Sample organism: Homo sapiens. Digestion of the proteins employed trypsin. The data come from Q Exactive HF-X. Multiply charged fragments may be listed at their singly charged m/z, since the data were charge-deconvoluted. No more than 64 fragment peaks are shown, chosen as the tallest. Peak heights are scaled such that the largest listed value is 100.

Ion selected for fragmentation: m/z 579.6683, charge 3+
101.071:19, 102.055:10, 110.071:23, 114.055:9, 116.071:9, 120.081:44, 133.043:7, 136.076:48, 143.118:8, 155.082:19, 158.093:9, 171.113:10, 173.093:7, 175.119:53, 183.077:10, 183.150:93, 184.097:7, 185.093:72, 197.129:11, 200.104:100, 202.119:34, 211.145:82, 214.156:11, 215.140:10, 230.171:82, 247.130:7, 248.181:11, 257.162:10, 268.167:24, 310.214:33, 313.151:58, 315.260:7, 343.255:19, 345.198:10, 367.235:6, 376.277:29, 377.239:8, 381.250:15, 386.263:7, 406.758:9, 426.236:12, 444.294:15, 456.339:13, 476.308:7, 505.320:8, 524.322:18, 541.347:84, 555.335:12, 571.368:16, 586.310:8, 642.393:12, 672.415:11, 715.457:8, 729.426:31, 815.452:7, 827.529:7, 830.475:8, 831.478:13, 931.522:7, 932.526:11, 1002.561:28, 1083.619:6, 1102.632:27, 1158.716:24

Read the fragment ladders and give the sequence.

A precursor at m/z 579.6683 with charge 3+ means a neutral mass of 1735.983 Da.

y series, reading in from the C-terminus, initial value water plus a proton (19.018):
y1 175.119: +156.101 = R
y? 444.294: +269.175 = a gap that could be L/I + R
y? 541.347: +97.053 = P
y? 642.393: +101.046 = T
y? 729.426: +87.033 = S
y? 830.475: +101.049 = T
y? 931.522: +101.047 = T
y? 1002.561: +71.039 = A
Step from the last y ion to MH+: 734.43 = unidentified residues

b ions read from the N-terminal end; the starting point is a proton (1.007):
b1 114.055: +113.048 = A with the terminal +42.01
b2 185.093: +71.038 = A
b3 313.151: +128.058 = Q
b4 426.236: +113.085 = L/I

The complement of y 1002.561 lies 309.20 from b 426.236: unidentified residues

These steps get as far as [+42.0106]-AAQL[309.20 Da]ATTSTP[269.175 Da]R, leaving the gaps open. I and L are not distinguished.

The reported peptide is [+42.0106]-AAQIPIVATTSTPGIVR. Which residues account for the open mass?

309.20 Da is PIV, whose residues add up to 309.205.
269.175 Da is GIV, whose residues add up to 269.174.
Total: 1735.983 Da calculated, 1735.983 Da from the precursor.

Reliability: 0.99
Ions assigned:
mz,ion
541.347,y5
185.093,b2
313.151,b3
175.119,y1
310.214,int(PIV)
729.426,y7
1002.561,y10
268.167,int(PGI)
101.071,Imm-Q
524.322,y5-NH3
444.294,y4
381.250,int(PIVA)
426.236,b4
642.393,y6
257.162,y2-NH3
158.093,y1-NH3
114.055,b1
830.475,y8
931.522,y9
1083.619,y11-H2O
367.235,int(PGIV)